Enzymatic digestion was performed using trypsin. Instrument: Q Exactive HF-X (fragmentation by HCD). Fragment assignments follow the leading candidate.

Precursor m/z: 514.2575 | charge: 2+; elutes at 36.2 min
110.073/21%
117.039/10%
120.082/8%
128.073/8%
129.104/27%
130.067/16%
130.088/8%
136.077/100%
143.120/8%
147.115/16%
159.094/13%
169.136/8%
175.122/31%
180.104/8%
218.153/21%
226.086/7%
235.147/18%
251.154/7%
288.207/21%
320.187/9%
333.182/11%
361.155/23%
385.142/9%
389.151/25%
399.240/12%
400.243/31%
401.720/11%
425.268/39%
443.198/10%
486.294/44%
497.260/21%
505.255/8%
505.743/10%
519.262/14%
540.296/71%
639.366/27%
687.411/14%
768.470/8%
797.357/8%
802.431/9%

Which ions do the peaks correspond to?
y1 at 175.122; y2 at 288.207; y3 at 425.268; y4 at 540.296; y5 at 639.366; y5²⁺ at 320.187; y6 at 802.431; y6²⁺ at 401.720; b2 at 226.086; b3 at 389.151; a3 at 361.155; precursor-H2O²⁺ at 505.255; precursor-NH3²⁺ at 505.743; internal-HI at 251.154; imm(H) at 110.073; imm(Y) at 136.077

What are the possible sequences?
(pyro)-QNYVDHIR (prob. 99%)